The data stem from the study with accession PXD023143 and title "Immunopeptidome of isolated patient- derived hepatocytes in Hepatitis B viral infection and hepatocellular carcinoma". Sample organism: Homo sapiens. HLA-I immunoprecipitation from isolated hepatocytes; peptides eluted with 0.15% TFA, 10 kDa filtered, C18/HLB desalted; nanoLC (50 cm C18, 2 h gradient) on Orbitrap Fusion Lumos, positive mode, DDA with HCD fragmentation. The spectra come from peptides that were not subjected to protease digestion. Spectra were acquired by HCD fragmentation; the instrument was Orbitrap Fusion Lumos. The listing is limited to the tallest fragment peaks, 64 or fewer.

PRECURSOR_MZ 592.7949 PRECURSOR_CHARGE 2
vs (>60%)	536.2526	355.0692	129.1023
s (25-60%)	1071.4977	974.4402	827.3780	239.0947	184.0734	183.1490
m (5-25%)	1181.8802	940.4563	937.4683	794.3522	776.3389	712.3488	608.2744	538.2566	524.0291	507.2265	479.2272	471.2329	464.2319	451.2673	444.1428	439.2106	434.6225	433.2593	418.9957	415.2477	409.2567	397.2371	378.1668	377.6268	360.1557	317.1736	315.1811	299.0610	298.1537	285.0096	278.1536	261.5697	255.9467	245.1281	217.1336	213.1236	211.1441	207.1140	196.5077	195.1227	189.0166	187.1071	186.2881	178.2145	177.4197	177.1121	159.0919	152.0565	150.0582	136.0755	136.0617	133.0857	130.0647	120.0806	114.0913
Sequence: LPFDFTWKM
Probability correct: 0.99
Formula: C59H81N11O13S; Theoretical neutral mass: 1183.5736 Da; Precursor mass error: +1.4 ppm; Intensity explained: 35%; Bond coverage: 7 of 8; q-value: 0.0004; Source protein: Heterogeneous nuclear ribonucleoprotein M (HNRNPM, P52272); Residues: 660-668; Species: Homo sapiens; Measured neutral mass: 1183.575 Da; Order not shown by the fragments: F5-T6
What each peak is: 150.0582 y1+, 278.1536 y2+, 464.2319 y3+, 712.3488 y5+, 827.3780 y6+, 974.4402 y7+, 1071.4977 y8+, 536.2526 y8++, 211.1441 b2+, 183.1490 a2+, 360.1557 internal PFD, 507.2265 internal PFDF, 608.2744 internal PFDFT, 794.3522 internal PFDFTW, 120.0806 imm F, 159.0919 imm W